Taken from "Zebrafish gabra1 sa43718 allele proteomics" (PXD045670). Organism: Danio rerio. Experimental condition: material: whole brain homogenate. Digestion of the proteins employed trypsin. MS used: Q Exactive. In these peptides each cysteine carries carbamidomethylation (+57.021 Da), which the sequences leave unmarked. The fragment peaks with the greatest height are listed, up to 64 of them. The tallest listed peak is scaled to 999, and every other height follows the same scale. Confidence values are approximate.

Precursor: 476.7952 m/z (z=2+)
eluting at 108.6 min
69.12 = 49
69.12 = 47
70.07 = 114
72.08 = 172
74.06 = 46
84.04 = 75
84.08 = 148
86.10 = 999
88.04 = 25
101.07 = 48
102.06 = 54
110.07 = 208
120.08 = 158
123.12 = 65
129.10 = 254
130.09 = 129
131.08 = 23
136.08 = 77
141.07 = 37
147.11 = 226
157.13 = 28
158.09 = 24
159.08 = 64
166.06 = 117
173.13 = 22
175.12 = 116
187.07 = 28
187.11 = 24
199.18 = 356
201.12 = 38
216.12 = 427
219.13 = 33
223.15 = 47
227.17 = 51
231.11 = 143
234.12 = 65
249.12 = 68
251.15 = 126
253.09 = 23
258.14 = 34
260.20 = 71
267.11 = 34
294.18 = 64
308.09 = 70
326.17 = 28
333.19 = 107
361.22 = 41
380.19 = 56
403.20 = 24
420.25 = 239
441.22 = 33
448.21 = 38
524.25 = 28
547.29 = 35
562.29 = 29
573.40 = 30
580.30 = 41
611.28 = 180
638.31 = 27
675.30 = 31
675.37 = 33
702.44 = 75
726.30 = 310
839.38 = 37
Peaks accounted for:
ion	m/z
y1	147.11
y2	260.20
y5	573.40
y6	702.44
y7++	420.25
b2	251.15
b3	380.19
y1-H2O	129.10
y1-NH3	130.09
a2	223.15
V immonium	72.08
T immonium	74.06
E-H2O immonium	84.04
K-NH3 immonium	84.08
L/I immonium	86.10
E immonium	102.06
H immonium	110.07
Candidates, best first:
#1 IHELTVLK, 0.99
Mods: none
Monoisotopic mass: 951.5753 Da
Precursor error: +0.6 ppm
Matched intensity: 46%
Cleavages seen: 5 of 7
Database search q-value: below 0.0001
Order taken from the database: L4-V6
Another precursor seems to contribute: LIDYDSAR, charge 2, m/z 476.74; its peaks: y1 175.12, b2 227.17, y3 333.19, y4 448.21, y5 611.28, y6 726.30, y7 839.38